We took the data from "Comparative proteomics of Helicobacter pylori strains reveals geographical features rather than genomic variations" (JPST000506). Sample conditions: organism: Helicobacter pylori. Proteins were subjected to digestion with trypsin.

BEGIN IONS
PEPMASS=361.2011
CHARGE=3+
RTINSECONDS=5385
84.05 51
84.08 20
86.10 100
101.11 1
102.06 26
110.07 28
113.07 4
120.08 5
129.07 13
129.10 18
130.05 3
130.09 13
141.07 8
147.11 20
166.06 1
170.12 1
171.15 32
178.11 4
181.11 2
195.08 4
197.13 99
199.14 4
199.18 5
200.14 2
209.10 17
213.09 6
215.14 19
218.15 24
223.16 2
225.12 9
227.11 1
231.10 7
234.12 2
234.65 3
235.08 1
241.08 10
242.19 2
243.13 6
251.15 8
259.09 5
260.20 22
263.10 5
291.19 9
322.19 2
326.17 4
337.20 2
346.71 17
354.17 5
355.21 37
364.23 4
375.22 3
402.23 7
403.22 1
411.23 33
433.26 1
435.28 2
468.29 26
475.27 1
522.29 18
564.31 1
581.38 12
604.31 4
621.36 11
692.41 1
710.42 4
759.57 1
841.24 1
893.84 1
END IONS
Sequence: ELEELLHAK - 99%
Modifications: none
Formula: C48H80N12O16
Calculated mass: 1080.5815 Da
Precursor mass error: -0.0 ppm
Matched intensity: 67%
Bonds covered: 7 of 8
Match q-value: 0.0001
Precursor neutral mass: 1080.581 Da
Stretches of unproven order: E1-L2
Ion assignments:
  86.10 immonium L/I
  84.05 immonium E-H2O
  355.21 y3
  411.23 y7-H2O²⁺
  110.07 immonium H
  468.29 y4
  102.06 a1
  218.15 y2
  147.11 y1
  84.08 immonium K-NH3
  215.14 a2
  129.10 y1-H2O
  346.71 y6-H2O²⁺
  209.10 internal-HA
  130.09 y1-NH3
  581.38 y5
  241.08 internal-EE-H2O
  291.19 y5²⁺
  225.12 b2-H2O
  251.15 internal-LH
  231.10 internal-EE-CO
  243.13 b2
  354.17 b3-H2O
  259.09 internal-EE
  710.42 y6
  364.23 internal-LLH
  178.11 y3²⁺
  234.65 y4²⁺
  200.14 y2-H2O
  181.11 internal-HA-CO
  322.19 internal-LHA
  337.20 y3-H2O
  435.28 internal-LLHA
  223.16 internal-LH-CO
  692.41 y6-H2O
  101.11 immonium K